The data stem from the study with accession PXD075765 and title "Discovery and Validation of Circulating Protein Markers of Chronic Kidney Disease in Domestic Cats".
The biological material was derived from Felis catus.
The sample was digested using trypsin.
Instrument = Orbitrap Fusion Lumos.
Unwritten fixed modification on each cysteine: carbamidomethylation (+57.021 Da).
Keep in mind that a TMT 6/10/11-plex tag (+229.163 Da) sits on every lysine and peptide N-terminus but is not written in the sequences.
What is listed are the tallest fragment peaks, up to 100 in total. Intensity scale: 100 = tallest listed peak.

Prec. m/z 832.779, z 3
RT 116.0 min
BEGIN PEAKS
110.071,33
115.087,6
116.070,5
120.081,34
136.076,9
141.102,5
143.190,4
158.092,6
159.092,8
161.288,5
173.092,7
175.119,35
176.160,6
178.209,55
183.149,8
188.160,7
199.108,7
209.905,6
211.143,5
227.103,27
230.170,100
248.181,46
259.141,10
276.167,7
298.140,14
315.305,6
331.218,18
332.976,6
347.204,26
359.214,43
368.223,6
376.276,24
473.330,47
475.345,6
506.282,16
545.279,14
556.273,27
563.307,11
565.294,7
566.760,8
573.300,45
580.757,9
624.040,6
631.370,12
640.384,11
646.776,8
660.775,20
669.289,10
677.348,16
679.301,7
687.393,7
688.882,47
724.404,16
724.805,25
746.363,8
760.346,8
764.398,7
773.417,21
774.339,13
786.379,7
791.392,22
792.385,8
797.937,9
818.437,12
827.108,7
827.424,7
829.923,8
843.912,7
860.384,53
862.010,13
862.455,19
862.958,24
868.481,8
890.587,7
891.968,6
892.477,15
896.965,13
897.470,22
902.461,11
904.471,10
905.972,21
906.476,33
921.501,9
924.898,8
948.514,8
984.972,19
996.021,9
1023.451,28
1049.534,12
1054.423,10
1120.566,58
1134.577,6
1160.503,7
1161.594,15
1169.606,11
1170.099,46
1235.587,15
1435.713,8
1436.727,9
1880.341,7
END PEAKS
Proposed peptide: EFGNNLKDAFESIPEATR (confidence 99%)
Mods: only the fixed ones
Chemical formula: C105[13C]8H176N26[15N]2O35
Calculated monoisotopic mass: 2495.3062 Da
Share of listed intensity explained: 49%
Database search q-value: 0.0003
Precursor neutral mass: 2495.315 Da
Matched peaks: 120.081 -> imm. F, 158.092 -> y1-NH3, 175.119 -> y1, 230.170 -> cleaved tag, 259.141 -> y2-NH3, 276.167 -> y2, 298.140 -> int PEA, 331.218 -> a1, 347.204 -> y3, 359.214 -> b1, 506.282 -> b2, 556.273 -> y5-NH3, 563.307 -> b3, 573.300 -> y5, 631.370 -> b7²⁺, 677.348 -> b4, 688.882 -> b8²⁺, 724.404 -> b9²⁺, 773.417 -> y7, 791.392 -> b5, 797.937 -> b10²⁺, 827.108 -> precursor-NH3³⁺, 862.455 -> b11²⁺, 862.958 -> b11²⁺ 13C, 896.965 -> b12-H2O²⁺, 897.470 -> b12-NH3²⁺, 902.461 -> y8, 904.471 -> b6, 905.972 -> b12²⁺, 906.476 -> b12²⁺ 13C, 996.021 -> y16²⁺, 1049.534 -> y9, 1120.566 -> y10, 1161.594 -> b17²⁺, 1235.587 -> y11